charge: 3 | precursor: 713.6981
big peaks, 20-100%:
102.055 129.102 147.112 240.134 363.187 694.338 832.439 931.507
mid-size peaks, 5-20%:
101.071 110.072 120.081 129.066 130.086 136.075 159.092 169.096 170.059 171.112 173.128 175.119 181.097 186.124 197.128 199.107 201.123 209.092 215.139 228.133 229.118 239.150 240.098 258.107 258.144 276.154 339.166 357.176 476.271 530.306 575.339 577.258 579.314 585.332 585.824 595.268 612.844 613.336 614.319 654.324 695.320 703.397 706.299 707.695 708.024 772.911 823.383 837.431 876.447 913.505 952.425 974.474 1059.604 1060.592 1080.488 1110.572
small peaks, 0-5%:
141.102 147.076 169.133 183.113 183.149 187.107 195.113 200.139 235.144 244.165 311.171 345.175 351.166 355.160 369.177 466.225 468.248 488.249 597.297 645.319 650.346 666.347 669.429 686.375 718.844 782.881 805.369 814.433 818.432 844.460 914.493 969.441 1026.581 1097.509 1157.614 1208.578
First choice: [-17.0265]-QPEKEVEEQKVEQVLSEK - confident, 99%
Modifications: cyclisation to pyroglutamate on the N-terminus
Chemical formula: C92H151N23O35
Calculated mass: 2138.0743 Da
Mass error: -0.9 ppm
Intensity explained: 65%
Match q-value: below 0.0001
Observed mass: 2138.072 Da
Interpreted peaks:
y1+ 147.11
y2+ 276.15
y3+ 363.19
y4+ 476.27
y5+ 575.34
y6+ 703.40
y7+ 832.44
y8+ 931.51
y9+ 1059.60
y9++ 530.31
y13++ 772.91
y14++ 837.43
b2+ 209.09
b4+ 466.23
b5+ 595.27
b6+ 694.34
b7+ 823.38
b8+ 952.43
b9+ 1080.49
b10+ 1208.58
b11++ 654.32
b12++ 718.84
b13++ 782.88
y1-H2O+ 129.10
y1-NH3+ 130.09
y2-H2O+ 258.14
y3-H2O+ 345.18
y6-NH3+ 686.38
y7-H2O+ 814.43
y8-H2O+ 913.51
y10-H2O++ 585.33
y10-NH3++ 585.82
y11-NH3++ 650.35
b5-H2O+ 577.26
b7-H2O+ 805.37
b11-H2O++ 645.32
a2+ 181.10
a6+ 666.35
prec-H2O+++ 707.70
prec-NH3+++ 708.02
int LS-CO 173.13
int LS-H2O 183.11
int QV-CO 200.14
int LS 201.12
int QV 228.13
int EV 229.12
int EQ-H2O 240.10
int EQ 258.11
int VEQ-H2O 339.17
int VEQ 357.18
imm Q 101.07
imm E 102.06

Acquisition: Source species: Drosophila melanogaster. The protein sample was treated with trypsin for digestion. Mass spectrometer Q Exactive, fragmentation HCD.